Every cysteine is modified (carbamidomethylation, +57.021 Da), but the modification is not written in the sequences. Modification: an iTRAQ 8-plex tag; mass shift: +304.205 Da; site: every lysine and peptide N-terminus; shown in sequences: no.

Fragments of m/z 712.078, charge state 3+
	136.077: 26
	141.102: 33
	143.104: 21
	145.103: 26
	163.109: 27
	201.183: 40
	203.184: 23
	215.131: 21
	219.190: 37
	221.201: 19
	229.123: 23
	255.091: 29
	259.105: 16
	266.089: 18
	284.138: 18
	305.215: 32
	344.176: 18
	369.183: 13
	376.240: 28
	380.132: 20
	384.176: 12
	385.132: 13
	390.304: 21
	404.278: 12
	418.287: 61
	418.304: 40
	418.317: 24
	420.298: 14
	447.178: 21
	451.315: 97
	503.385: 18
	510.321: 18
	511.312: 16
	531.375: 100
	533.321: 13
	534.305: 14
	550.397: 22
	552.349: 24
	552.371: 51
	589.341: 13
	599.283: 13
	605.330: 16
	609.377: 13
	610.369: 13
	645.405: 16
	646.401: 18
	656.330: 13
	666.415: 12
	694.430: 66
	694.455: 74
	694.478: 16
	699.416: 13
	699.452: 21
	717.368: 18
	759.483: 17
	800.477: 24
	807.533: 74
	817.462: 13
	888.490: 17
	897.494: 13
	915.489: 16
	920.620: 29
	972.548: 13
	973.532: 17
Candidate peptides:
1. LLYLLNQGDTFTK | 0.99
Modifications: only the fixed ones; Elemental formula: C85[13C]14H160N22[15N]2O27; Calculated mass: 2133.2295 Da; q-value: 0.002; Measured neutral mass: 2133.212 Da; Order not fixed by the main ion series: N6-Q7, G8-D9
Matched peaks: immonium Y at 136.077, cleaved tag at 305.215, a1 at 390.304, b1 at 418.304, y1 at 451.315, a2 at 503.385, b2 at 531.375, y2 at 552.371, b3 at 694.455, y3 at 699.452, y4 at 800.477, b4 at 807.533, y5-H2O at 897.494, b5 at 920.620, y6 at 972.548

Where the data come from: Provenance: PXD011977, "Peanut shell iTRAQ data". The sample was prepared from Arachis hypogaea. Sample details: run type: fraction series; material: shell; extract: high-pH reversed-phase peptide fraction; itraq channels: mixed treatment conditions. Protein digestion was performed with trypsin. Measurements were performed with TripleTOF 5600 as the instrument.